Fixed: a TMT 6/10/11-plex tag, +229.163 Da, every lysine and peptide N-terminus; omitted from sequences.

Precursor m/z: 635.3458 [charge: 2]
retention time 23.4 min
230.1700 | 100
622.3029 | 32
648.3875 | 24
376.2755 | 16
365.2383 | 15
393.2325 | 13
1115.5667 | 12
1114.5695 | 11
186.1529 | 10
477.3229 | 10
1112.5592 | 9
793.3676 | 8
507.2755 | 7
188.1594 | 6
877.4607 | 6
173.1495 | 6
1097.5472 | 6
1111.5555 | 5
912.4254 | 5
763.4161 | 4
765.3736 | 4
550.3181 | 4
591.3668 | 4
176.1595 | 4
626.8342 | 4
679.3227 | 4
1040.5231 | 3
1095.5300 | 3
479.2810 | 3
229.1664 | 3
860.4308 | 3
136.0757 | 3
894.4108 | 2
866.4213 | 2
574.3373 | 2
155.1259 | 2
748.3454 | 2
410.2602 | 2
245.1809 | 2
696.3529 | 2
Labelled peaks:
376.2755 → y1 +K
477.3229 → y2 +T
591.3668 → y3 +N
648.3875 → y4 +G
763.4161 → y5 +D
507.2755 → b3 +GYG
622.3029 → b4 +D
679.3227 → b5 +G
793.3676 → b6 +N
894.4108 → b7 +T
574.3373 → y3-NH3
479.2810 → a3
765.3736 → a6
866.4213 → a7
626.8342 → parent-NH3++
136.0757 → immonium Y
230.1700 → cleaved tag
Assignment: GYGDGNTK (confidence 60%); or YGGDGNTK (confidence 35%)

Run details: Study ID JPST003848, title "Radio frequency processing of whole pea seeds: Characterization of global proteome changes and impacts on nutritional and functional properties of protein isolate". Species: Lathyrus oleraceus subsp. oleraceus. Recorded for this sample: material: seed protein isolate. Protein digestion was performed with trypsin. The instrument in this experiment was Q Exactive; ions were fragmented by HCD.